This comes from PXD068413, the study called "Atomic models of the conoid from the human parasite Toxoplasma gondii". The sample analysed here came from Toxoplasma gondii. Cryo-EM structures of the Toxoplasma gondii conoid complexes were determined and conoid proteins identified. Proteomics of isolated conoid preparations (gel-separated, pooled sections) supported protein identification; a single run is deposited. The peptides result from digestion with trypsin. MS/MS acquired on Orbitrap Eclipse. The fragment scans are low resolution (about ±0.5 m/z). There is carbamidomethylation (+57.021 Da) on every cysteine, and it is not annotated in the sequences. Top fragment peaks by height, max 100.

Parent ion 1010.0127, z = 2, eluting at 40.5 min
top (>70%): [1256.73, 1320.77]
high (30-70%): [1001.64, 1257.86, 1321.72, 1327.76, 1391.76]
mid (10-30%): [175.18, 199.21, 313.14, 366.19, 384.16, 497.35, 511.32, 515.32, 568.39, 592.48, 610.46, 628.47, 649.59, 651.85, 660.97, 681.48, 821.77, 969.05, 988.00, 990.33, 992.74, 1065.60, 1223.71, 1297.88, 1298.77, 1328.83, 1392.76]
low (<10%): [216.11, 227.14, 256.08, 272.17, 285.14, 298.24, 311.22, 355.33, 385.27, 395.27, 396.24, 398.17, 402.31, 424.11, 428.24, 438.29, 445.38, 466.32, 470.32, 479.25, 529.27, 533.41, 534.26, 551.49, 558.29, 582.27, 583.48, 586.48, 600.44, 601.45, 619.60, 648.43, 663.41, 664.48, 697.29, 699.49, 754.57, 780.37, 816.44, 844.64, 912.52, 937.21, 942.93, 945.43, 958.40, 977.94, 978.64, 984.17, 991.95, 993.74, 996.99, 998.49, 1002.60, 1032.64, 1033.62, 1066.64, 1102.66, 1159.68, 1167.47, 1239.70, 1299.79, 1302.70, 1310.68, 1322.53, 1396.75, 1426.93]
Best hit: LLASGSVAPGTPM[+15.9949]TGATSSAAR, probability 99%
PTMs: oxidation on M13
Formula: C83H143N25O31S
Calculated monoisotopic mass: 2018.0103 Da
Error: +0.3 ppm
Intensity explained: 34%
Bonds covered: 11 of 21
Protein: Myb family DNA-binding domain-containing protein (TGME49_275480, S8GDA5)
Measured neutral mass: 2018.011 Da
Assigned peaks: y1 175.18, a2 199.21, b2 227.14, b3 298.24, b6-H2O 511.32, b6 529.27, y11^2 533.41, y6 592.48, a7 600.44, b7-H2O 610.46, b7 628.47, y14^2 660.97, y7 663.41, b8-H2O 681.48, b8 699.49, y11 1065.60, y11+i 1066.64, y13 1223.71, b14 1299.79, y14-H2O 1302.70, y14 1320.77, y14+i 1321.72, y15 1391.76, y15+i 1392.76